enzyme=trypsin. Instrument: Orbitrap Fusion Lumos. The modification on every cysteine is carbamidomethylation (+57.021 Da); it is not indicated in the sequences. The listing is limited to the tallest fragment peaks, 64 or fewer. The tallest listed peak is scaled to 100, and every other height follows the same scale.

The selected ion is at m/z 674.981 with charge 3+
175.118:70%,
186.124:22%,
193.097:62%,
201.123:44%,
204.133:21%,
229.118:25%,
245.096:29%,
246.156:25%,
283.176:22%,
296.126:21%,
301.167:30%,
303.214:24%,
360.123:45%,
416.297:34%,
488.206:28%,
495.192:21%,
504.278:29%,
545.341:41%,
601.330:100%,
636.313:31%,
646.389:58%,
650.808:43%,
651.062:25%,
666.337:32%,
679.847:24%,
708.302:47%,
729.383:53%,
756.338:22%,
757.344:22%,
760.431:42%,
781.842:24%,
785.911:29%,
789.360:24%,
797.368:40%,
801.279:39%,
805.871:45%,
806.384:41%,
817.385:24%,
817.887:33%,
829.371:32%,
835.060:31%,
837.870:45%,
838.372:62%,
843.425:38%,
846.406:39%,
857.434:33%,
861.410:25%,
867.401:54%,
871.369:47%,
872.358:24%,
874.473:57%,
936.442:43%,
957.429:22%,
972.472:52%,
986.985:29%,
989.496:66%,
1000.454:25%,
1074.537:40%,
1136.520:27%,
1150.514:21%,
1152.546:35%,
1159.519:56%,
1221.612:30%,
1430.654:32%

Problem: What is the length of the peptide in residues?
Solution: Residues: 16.

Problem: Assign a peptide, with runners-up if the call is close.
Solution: GYKPM[Oxidation]DYYDNNTELRK, very strong

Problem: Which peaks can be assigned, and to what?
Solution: 193.097 (a2), 303.214 (y2), 360.123 (internal PM[Oxidation]D), 416.297 (y3), 545.341 (y4), 646.389 (y5), 708.302 (b6), 760.431 (y6), 801.279 (internal PM[Oxidation]DYYD), 805.871 (y13-CH4SO 2+), 829.371 (y13-NH3 2+), 837.870 (y13 2+), 838.372 (y13 2+ M+1), 871.369 (b7), 874.473 (y7), 972.472 (y8-NH3), 989.496 (y8), 1430.654 (y11)

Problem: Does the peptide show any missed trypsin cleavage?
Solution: Count: 1. Location: after R15.

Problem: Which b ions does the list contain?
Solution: b6 and b7.

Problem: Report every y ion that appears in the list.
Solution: y2, y3, y4, y5, y6, y7, y8, y11 and y13.

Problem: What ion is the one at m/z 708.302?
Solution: Ion b6 is the peak at m/z 708.302: the first 6 residues (GYKPMD), charge 1+.